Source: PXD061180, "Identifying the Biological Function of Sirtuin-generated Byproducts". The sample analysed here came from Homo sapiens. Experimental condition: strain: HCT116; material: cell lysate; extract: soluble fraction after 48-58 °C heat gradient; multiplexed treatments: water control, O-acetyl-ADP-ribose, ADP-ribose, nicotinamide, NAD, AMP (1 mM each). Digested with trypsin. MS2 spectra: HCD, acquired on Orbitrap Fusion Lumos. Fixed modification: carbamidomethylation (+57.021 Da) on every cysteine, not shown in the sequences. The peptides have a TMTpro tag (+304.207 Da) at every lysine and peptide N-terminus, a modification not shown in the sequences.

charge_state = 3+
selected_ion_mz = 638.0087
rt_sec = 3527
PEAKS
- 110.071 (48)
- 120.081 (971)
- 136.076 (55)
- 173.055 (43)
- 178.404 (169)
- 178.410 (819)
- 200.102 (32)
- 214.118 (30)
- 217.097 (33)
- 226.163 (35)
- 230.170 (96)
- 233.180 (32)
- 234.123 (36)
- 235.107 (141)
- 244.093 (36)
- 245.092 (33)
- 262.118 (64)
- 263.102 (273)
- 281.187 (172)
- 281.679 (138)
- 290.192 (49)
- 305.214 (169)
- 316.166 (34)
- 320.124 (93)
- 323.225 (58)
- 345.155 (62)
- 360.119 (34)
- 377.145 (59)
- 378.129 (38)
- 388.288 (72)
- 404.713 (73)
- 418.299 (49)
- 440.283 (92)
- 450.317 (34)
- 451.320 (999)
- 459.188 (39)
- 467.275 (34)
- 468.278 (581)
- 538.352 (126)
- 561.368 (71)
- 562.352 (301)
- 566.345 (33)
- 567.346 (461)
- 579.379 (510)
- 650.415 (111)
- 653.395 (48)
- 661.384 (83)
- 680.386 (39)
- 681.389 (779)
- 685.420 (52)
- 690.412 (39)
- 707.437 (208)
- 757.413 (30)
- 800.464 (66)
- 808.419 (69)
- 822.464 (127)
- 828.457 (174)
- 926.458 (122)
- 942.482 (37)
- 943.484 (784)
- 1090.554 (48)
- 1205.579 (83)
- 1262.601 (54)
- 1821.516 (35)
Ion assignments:
y1 451.320
y1 2+ 226.163
y2 579.379
y2 2+ 290.192
y3 650.415
y4 707.437
y5 822.464
b1 468.278
b2 567.346
b3 681.389
b4 828.457
b5 943.484
b6 1090.554
b7 1205.579
b8 1262.601
y2-H2O 561.368
y2-NH3 562.352
y2-NH3 2+ 281.679
y4-NH3 690.412
b5-NH3 926.458
a1 440.283
a3 653.395
a4 800.464
int DG 173.055
int AQ 200.102
int VN 214.118
int NF-CO 234.123
int FD-CO 235.107
int DGA 244.093
int NF 262.118
int FD 263.102
int FDG 320.124
int NFD 377.145
int DFD 378.129
imm F 120.081
imm Y 136.076
tag ion 305.214
Best hit: YVNFDFDGAQK - 0.99
PTMs: only the fixed ones | Calculated mass: 1911.0024 Da | Error: +1.0 ppm | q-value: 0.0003 | Taxon: Homo sapiens | Peptide ends: one end was not made by the enzyme | Stretches of unproven order: none